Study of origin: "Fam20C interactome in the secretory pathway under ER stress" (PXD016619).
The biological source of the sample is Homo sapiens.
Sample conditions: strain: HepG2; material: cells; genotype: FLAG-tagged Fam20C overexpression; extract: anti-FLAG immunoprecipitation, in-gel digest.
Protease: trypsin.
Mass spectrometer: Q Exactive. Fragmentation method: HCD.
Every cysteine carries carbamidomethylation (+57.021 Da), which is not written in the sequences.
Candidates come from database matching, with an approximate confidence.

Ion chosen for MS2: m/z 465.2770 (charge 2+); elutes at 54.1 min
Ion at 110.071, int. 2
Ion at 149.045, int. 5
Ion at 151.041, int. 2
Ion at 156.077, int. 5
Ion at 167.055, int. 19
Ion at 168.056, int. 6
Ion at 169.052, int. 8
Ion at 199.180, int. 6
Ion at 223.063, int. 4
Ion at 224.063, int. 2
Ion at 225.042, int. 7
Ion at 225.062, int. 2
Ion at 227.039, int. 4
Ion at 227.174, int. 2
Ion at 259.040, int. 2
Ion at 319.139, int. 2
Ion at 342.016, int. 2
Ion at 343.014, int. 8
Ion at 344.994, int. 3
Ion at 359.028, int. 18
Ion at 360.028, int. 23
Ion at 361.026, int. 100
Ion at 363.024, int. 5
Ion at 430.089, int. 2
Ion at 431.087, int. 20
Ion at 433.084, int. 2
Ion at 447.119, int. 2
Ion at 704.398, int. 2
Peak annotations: 110.071: imm H | 156.077: y1 | 199.180: a2 | 227.174: b2 | 319.139: y2
Ranking: {"LLIGTLYH": "tentative, 45%"}
Observed mass: 928.539 Da